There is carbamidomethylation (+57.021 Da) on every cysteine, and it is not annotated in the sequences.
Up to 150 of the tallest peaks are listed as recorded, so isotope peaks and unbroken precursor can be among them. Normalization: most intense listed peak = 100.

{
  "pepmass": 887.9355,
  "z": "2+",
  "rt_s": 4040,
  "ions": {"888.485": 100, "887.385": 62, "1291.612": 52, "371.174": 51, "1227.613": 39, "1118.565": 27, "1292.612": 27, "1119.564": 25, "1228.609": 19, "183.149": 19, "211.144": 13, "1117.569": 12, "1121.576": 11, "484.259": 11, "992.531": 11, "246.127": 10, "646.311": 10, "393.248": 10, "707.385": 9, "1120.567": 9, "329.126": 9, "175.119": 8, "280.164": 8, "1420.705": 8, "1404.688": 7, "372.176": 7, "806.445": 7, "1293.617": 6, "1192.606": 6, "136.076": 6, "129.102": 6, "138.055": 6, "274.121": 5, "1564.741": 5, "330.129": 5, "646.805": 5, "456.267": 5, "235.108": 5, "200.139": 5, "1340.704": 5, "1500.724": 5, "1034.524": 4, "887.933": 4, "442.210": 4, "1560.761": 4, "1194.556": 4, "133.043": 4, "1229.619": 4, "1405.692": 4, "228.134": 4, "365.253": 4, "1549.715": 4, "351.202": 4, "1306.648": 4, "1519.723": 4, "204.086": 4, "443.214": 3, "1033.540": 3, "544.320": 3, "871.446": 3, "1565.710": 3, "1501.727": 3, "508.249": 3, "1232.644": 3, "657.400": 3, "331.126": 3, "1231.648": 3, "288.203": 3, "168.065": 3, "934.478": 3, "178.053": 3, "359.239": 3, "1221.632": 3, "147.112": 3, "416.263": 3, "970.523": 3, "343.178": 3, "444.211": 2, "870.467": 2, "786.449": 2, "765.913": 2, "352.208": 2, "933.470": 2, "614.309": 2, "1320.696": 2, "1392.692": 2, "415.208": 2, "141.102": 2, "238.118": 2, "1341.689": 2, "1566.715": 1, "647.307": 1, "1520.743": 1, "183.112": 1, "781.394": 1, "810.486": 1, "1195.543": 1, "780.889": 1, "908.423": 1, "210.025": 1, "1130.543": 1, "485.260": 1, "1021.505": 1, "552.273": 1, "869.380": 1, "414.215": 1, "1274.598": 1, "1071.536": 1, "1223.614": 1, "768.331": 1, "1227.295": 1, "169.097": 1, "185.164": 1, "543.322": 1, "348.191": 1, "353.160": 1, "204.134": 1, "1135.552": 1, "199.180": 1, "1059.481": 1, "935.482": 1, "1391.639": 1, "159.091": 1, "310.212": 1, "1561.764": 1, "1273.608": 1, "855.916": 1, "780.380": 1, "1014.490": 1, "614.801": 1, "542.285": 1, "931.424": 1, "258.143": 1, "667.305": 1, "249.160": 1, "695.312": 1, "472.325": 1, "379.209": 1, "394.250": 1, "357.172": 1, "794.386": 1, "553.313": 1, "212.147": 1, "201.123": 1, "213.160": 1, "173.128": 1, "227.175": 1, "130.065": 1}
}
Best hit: PICLPCTM(ox)EANLALR (confidence 0.99)
Chemical formula: C74H127N21O23S3
Calculated mass: 1773.8576 Da
Precursor mass error: -0.6 ppm
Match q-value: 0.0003
Organism: Homo sapiens
Order taken from the database: P1-I2, A10-N11
Marked peaks:
* 133.043 = C(cam) immonium
* 175.119 = y1
* 183.149 = a2
* 211.144 = b2
* 212.147 = b2 isotope
* 288.203 = y2
* 343.178 = a3
* 353.160 = b3-18
* 359.239 = y3
* 371.174 = b3
* 372.176 = b3 isotope
* 472.325 = y4
* 484.259 = b4
* 485.260 = b4 isotope
* 614.309 = y11-64^2
* 646.311 = y11^2
* 657.400 = y6
* 786.449 = y7
* 887.933 = prec^2
* 933.470 = y8
* 970.523 = y9-64
* 1034.524 = y9
* 1194.556 = y10
* 1227.613 = y11-64
* 1228.609 = y11-64 isotope
* 1229.619 = y11-64 2nd isotope
* 1273.608 = y11-18
* 1274.598 = y11-17
* 1291.612 = y11
* 1292.612 = y11 isotope
* 1293.617 = y11 2nd isotope
* 1340.704 = y12-64
* 1404.688 = y12
* 1405.692 = y12 isotope
* 1500.724 = y13-64
* 1501.727 = y13-64 isotope
* 1564.741 = y13

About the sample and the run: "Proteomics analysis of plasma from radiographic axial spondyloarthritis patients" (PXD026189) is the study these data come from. Biological source: Homo sapiens. Experimental condition: material: depleted plasma; treatment: adalimumab; clinical group: axial spondyloarthritis, non-responder. Digest: trypsin. Data were collected on Q Exactive HF.